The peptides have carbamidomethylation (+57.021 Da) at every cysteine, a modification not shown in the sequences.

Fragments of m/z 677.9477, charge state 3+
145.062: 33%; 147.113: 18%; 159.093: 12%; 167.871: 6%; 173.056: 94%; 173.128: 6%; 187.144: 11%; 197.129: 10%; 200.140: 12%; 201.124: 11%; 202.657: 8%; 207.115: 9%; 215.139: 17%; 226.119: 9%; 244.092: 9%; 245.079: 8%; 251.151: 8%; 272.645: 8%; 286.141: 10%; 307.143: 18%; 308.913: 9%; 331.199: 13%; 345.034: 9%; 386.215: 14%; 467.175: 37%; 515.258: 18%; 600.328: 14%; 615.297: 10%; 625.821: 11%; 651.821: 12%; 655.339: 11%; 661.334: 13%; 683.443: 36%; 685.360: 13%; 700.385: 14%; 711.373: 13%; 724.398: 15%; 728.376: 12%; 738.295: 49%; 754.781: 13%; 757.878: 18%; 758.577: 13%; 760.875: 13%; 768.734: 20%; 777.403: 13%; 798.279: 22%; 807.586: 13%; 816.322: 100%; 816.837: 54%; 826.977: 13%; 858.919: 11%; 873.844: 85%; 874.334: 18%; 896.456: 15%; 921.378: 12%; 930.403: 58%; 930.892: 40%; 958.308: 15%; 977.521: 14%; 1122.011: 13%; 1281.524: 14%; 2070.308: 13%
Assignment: (carb)-ELDGVVRDFCSEDCCK - 99%
PTMs: carbamylation on the N-terminus; Calculated monoisotopic mass: 2030.8132 Da; Precursor error: +4.0 ppm; Intensity explained: 45%; Species: Homo sapiens; Order not fixed by the main ion series: G4-V5, V6-F9, S11-D13
Fragment assignments: [(147.113, "y1"), (307.143, "y2"), (467.175, "y3"), (798.279, "y6"), (958.308, "y7"), (738.295, "y11++"), (816.322, "y13++"), (873.844, "y14++"), (930.403, "y15++"), (173.056, "b1"), (286.141, "b2"), (921.378, "y15-H2O++"), (145.062, "a1"), (245.079, "internal ED")]

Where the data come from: The origin of the sample is Homo sapiens. Recorded for this sample: strain: U2OS; treatment: hydroxyurea; time: 2 h; extract: His10-SUMO-2 conjugate purification (denaturing). Proteolysis: trypsin. Frag. method: HCD.